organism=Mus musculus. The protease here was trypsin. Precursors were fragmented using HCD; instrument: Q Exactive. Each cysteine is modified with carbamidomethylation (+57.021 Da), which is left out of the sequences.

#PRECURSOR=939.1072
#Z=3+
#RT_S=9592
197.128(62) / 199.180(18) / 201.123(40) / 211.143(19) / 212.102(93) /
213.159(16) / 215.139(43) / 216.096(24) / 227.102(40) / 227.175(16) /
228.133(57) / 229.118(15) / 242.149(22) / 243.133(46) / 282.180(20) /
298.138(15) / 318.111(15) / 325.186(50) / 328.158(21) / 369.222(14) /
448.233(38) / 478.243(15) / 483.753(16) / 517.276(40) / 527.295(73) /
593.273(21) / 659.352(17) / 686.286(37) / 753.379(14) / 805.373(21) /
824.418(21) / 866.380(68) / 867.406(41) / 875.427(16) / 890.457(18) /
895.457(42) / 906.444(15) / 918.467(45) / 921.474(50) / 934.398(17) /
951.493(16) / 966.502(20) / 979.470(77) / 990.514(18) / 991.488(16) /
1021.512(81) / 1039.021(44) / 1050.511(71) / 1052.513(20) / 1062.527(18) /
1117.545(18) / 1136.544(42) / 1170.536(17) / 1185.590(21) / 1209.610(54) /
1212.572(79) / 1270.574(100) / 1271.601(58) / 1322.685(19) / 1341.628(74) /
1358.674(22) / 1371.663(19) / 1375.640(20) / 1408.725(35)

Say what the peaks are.
478.243 (y4); 593.273 (y5); 866.380 (y7); 979.470 (y8); 1050.511 (y9); 1270.574 (y11); 1341.628 (y12); 527.295 (b5); 753.379 (b7); 824.418 (b8); 895.457 (b9); 448.233 (b9^2+); 966.502 (b10); 483.753 (b10^2+); 1212.572 (b12); 1375.640 (b13); 228.133 (internal VAG); 282.180 (internal AIP); 298.138 (internal PEA); 318.111 (internal AMD)

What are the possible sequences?
RGEAIPEAAAMDYVAGYALCLDMTAR
P(correct): 0.90
Also possible: none

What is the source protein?
Oxaloacetate tautomerase FAHD1, mitochondrial (Fahd1, Q8R0F8), residues 78 to 103.